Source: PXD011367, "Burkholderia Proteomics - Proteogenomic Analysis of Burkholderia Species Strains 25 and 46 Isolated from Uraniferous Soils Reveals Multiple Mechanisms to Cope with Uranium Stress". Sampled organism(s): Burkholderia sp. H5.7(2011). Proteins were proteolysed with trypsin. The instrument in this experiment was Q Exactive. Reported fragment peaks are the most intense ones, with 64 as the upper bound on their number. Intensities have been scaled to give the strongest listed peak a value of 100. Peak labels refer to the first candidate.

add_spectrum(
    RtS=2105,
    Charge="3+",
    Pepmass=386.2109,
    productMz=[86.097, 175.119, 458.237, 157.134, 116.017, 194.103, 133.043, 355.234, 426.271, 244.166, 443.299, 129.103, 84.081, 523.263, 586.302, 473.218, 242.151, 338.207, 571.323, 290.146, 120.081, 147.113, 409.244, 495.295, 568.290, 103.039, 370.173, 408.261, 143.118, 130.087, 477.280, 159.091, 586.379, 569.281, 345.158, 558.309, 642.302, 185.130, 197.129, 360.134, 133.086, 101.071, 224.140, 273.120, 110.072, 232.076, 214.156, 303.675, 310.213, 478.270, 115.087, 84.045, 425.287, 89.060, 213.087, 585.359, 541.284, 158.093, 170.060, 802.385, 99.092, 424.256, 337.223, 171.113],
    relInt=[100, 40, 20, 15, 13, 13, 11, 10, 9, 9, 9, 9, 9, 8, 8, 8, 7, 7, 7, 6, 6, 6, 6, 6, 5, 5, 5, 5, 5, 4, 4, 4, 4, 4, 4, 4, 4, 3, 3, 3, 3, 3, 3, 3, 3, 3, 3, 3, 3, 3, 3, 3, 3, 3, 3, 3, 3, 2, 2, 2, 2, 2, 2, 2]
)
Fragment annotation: 175.119 = y1 +R, 290.146 = y2 +D, 194.103 = y3++ +P, 458.237 = y4 +A, 571.323 = y5 +L, 802.385 = y7 +AC[+57.0215], 242.151 = b2 +QL, 355.234 = b3 +I, 426.271 = b4 +A, 586.302 = b5 +C[+57.0215], 158.093 = y1-NH3, 273.120 = y2-NH3, 370.173 = y3-NH3, 224.140 = b2-H2O, 337.223 = b3-H2O, 338.207 = b3-NH3, 408.261 = b4-H2O, 409.244 = b4-NH3, 568.290 = b5-H2O, 569.281 = b5-NH3, 101.071 = a1, 214.156 = a2, 558.309 = a5, 157.134 = internal-IA-CO, 185.130 = internal-IA, 213.087 = internal-PD, 232.076 = internal-AC[+57.0215], 345.158 = internal-IAC[+57.0215], 84.045 = immonium Q-NH3, 86.097 = immonium L/I, 133.043 = immonium C(cam)
Match: QLIAC[+57.0215]LAPDR
How sure: near certain, 99%
Formula: C49H85N15O15S | Intensity explained: 67% | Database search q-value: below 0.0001 | Precursor neutral mass: 1155.611 Da